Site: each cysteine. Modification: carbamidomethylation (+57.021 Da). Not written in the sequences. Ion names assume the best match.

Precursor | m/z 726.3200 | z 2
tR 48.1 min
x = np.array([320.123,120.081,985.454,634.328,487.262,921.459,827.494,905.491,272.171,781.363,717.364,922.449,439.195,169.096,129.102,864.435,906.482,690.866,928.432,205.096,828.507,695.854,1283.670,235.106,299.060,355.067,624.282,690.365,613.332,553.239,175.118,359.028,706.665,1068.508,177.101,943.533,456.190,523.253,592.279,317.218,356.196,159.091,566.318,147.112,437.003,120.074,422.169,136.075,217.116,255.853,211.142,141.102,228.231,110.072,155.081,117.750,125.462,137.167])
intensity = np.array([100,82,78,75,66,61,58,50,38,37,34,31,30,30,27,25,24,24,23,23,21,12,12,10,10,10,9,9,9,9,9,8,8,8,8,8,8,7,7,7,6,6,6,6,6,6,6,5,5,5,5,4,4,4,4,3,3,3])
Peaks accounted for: 120.081 (F immonium), 175.118 (y1), 177.101 (a2), 205.096 (b2), 272.171 (y2), 320.123 (b3), 356.196 (y3-NH3), 487.262 (y5), 592.279 (y11-CH4SO++), 624.282 (y11++), 634.328 (y6), 717.364 (y7-CH4SO), 781.363 (y7), 864.435 (y8-CH4SO), 921.459 (y9-CH4SO), 928.432 (y8), 985.454 (y9)
Sequence: FGDFGFM[+15.9949]FGGTPR (near certain, 99%)
Mods: oxidation on M7
Molecular formula: C68H90N16O18S
Mass error: -5.9 ppm
Backbone bonds with an ion: 9 of 12
Organism: Homo sapiens
Measured neutral mass: 1450.625 Da
Order not fixed by the main ion series: F1-G2, G9-T11

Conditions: Species of origin: Homo sapiens. The technique used to fragment the peptides was HCD.